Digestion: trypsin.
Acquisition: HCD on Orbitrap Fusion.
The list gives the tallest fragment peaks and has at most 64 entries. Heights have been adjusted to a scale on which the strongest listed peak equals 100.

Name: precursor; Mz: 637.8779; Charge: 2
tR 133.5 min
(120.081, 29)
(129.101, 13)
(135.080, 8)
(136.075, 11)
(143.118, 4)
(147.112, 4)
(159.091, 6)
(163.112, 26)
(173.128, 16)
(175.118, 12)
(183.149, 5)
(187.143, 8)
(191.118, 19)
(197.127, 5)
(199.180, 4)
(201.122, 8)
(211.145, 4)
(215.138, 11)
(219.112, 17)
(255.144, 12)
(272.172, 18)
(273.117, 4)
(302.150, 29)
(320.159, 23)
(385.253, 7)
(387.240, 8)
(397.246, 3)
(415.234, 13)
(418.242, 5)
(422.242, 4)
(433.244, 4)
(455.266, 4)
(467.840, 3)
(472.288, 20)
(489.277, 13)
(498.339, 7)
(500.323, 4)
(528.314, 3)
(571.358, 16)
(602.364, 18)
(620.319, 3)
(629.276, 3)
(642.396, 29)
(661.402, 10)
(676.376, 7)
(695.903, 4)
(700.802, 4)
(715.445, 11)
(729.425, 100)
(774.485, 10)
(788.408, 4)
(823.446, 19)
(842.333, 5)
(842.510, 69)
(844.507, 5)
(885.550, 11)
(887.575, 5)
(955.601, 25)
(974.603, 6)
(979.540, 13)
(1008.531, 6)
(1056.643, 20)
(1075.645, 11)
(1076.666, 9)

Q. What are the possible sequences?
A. AFTLLSAVSLPR [confident, 99%]

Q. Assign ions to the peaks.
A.
- 175.118: y1
- 272.172: y2
- 385.253: y3
- 472.288: y4
- 571.358: y5
- 642.396: y6
- 729.425: y7
- 842.510: y8
- 955.601: y9
- 1056.643: y10
- 602.364: y11++
- 219.112: b2
- 320.159: b3
- 433.244: b4
- 255.144: y2-NH3
- 455.266: y4-NH3
- 302.150: b3-H2O
- 415.234: b4-H2O
- 528.314: b5-H2O
- 191.118: a2
- 173.128: int LS-CO
- 183.149: int LP-CO
- 187.143: int TL-CO
- 197.127: int TL-H2O
- 201.122: int LS
- 211.145: int LP
- 215.138: int TL
- 397.246: int VSLP
- 120.081: F immonium

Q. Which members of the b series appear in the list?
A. b2, b3 and b4.

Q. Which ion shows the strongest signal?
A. It is y7 at m/z 729.425: the last 7 residues (SAVSLPR), charge 1+.

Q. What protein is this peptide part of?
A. Nucleolar complex protein 4 homolog (NOC4L, Q9BVI4), residues 210 to 221.

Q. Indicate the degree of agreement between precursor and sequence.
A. Calculated m/z: 637.8770; error: +1.4 ppm.